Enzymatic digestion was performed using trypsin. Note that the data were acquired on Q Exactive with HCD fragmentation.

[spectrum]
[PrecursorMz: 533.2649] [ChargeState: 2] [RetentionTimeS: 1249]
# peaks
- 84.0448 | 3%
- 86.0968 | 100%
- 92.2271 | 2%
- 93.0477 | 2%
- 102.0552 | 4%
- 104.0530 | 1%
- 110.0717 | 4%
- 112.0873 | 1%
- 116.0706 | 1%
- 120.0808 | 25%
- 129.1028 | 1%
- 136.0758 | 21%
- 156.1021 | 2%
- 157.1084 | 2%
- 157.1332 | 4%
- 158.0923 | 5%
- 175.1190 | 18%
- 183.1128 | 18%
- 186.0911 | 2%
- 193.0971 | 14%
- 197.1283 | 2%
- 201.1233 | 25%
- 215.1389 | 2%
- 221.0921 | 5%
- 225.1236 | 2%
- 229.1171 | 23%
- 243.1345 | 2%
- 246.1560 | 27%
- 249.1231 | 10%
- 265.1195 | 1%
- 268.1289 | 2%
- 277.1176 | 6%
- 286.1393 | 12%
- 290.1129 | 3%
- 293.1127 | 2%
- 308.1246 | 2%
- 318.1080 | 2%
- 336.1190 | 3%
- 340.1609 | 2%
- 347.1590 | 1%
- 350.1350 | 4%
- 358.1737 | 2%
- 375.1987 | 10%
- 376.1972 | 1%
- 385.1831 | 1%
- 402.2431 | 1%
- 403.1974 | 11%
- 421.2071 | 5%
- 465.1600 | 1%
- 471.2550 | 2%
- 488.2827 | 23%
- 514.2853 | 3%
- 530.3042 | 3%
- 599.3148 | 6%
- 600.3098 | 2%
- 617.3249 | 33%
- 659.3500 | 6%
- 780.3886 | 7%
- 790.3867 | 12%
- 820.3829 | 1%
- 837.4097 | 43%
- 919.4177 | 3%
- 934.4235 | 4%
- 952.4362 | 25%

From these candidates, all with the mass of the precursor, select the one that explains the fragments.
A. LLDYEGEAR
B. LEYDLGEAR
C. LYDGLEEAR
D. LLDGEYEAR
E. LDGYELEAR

LDGYELEAR, listed as E. b and y ions that find a matching peak: 5 for A, 6 for B, 6 for C, 5 for D and 10 for E.

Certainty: 99%
Identified fragments: 84.0448 Imm-E-H2O; 86.0968 Imm-L/I; 102.0552 Imm-E; 112.0873 Imm-R-NH3; 136.0758 Imm-Y; 157.1084 y1-H2O; 158.0923 y1-NH3; 175.1190 y1; 193.0971 GY-CO internal; 201.1233 a2; 215.1389 EL-CO internal; 221.0921 GY internal; 225.1236 EL-H2O internal; 229.1171 b2; 243.1345 EL internal; 246.1560 y2; 265.1195 YE-CO internal; 268.1289 b3-H2O; 286.1393 b3; 293.1127 YE internal; 336.1190 DGY internal; 350.1350 GYE internal; 358.1737 y3-NH3; 375.1987 y3; 465.1600 DGYE internal; 471.2550 y4-NH3; 488.2827 y4; 599.3148 y5-H2O; 617.3249 y5; 780.3886 y6; 837.4097 y7; 934.4235 y8-H2O; 952.4362 y8
Probable co-eluting peptide: FEMEQNLR, charge 2, m/z 533.75; its peaks: 277.1176 b2; 402.2431 y3; 530.3042 y4; 659.3500 y5; 790.3867 y6